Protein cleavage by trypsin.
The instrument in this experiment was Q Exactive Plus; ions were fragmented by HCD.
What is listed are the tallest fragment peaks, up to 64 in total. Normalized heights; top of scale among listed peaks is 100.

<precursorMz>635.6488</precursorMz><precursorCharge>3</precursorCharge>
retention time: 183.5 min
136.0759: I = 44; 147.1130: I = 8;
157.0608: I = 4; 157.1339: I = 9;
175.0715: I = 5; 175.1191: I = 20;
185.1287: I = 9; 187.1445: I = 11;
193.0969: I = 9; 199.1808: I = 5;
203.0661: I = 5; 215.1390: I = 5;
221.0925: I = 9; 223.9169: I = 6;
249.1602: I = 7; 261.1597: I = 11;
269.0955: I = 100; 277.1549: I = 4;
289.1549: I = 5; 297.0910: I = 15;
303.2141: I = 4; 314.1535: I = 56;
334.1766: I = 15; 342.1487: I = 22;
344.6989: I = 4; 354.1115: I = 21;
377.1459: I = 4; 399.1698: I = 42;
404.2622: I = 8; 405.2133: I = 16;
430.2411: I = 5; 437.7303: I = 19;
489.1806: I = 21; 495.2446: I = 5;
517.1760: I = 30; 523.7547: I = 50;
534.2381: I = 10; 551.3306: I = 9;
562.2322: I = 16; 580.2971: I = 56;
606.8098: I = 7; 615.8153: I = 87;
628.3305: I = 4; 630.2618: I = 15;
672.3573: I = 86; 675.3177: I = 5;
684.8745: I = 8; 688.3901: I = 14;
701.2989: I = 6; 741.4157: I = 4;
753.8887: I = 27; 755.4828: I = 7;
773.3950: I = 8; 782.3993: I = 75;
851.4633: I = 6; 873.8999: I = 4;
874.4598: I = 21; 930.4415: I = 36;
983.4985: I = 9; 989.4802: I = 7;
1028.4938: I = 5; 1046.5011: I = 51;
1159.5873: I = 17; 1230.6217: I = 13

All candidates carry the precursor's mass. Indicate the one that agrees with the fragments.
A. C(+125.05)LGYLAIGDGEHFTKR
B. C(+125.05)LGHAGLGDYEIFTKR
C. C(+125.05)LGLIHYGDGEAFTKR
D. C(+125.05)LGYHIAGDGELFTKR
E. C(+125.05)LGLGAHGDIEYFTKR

A, C(+125.05)LGYLAIGDGEHFTKR. b and y ions matched: 23 for A, 8 for B, 8 for C, 10 for D and 8 for E.

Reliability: secure
Fragment annotation: imm. Y (136.0759), internal LA-CO (157.1339), y1 (175.1191), internal LA (185.1287), internal GY-CO (193.0969), internal GY (221.0925), internal YL-CO (249.1602), internal YL (277.1549), y2 (303.2141), a2 (314.1535), internal LGY (334.1766), b2 (342.1487), y5++ (344.6989), b3 (399.1698), y3 (404.2622), internal GYLA (405.2133), y7++ (437.7303), y8++ (495.2446), y9++ (523.7547), a4 (534.2381), y4 (551.3306), b4 (562.2322), y10++ (580.2971), y11-H2O++ (606.8098), y11++ (615.8153), y12++ (672.3573), b5 (675.3177), y5 (688.3901), y13++ (753.8887), y14-H2O++ (773.3950), y14++ (782.3993), y7 (874.4598), y8 (989.4802), y9-H2O (1028.4938), y9 (1046.5011), y10 (1159.5873), y11 (1230.6217)